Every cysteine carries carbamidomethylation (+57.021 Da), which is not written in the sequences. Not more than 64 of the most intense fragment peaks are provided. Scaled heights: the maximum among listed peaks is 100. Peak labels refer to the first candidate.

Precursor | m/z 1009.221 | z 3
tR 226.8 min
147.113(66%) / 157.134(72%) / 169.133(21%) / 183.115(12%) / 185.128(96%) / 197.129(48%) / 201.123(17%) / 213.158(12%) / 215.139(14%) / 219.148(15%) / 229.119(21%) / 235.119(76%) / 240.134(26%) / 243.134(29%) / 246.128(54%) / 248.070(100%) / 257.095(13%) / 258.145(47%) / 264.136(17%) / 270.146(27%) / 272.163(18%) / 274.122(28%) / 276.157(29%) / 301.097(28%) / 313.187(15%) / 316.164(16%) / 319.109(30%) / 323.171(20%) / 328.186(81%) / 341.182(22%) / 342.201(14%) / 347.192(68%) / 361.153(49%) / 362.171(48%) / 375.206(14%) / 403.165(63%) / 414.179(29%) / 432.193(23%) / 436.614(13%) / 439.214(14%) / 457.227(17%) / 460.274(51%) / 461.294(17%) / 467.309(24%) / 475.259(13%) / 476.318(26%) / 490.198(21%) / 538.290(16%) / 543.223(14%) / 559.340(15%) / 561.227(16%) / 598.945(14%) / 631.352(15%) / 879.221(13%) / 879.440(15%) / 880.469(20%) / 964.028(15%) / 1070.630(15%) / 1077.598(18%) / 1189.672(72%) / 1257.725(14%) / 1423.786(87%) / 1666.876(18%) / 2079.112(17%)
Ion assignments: y1 147.113, y2 276.157, y3 347.192, y4 460.274, y5 559.340, y8 880.469, y11 1189.672, y13 1423.786, b2 185.128, b3 272.163, b4 432.193, y2-H2O 258.145, b4-H2O 414.179, a2 157.134, int(ASC-H2O) 301.097, int(ASC) 319.109, int(VLD) 328.186, int(LEV) 342.201, int(SCL) 361.153, int(DVF) 362.171, int(CLE) 403.165, int(EVLD) 457.227, int(SCLE) 490.198, int(PHPVLS) 631.352
Proposed peptides:
1. IASCLEVLDVFLNQPHPVLSSFVLAEK (high, 90%)
Elemental formula: C139H221N33O40S; Calculated monoisotopic mass: 3024.5994 Da; From protein: Fatty acid synthase (FASN, A0ABI7YDG3); Residues: 2243-2269; Neutral mass: 3024.641 Da

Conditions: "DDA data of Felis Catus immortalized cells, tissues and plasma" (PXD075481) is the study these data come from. Species sampled: Felis catus. Conditions of this sample: material: brain tissue; health: healthy. The sample was digested using trypsin. Spectra were recorded on Q Exactive HF using HCD fragmentation.